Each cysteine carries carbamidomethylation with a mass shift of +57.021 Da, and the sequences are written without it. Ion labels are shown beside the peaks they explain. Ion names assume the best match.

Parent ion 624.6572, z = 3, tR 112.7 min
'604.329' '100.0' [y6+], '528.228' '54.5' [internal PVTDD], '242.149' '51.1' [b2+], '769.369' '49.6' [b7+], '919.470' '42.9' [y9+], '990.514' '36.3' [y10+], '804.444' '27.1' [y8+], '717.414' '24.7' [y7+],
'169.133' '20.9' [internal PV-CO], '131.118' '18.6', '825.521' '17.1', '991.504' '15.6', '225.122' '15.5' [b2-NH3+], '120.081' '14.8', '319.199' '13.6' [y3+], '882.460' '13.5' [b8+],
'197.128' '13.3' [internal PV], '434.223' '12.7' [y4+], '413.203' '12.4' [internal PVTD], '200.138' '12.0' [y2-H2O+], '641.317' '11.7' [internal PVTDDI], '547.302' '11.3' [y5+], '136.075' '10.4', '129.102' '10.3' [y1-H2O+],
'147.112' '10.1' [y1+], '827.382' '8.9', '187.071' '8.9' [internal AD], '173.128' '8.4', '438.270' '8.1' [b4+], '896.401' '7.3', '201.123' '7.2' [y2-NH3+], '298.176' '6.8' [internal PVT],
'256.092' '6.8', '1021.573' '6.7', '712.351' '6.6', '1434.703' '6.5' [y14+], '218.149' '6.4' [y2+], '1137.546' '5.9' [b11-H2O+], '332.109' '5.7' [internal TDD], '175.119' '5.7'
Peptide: IQPVTDDIADSLGLDTAK
Posterior probability: 99%
Elemental formula: C80H134N20O31
Monoisotopic mass: 1870.9524 Da
Mass error: -1.4 ppm
Intensity explained: 83%
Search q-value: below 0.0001
Order taken from the database: I1-Q2, P3-V4, T5-D7

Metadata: Enzyme used for proteolysis: trypsin. MS2 spectra: HCD, acquired on Orbitrap Exploris 480.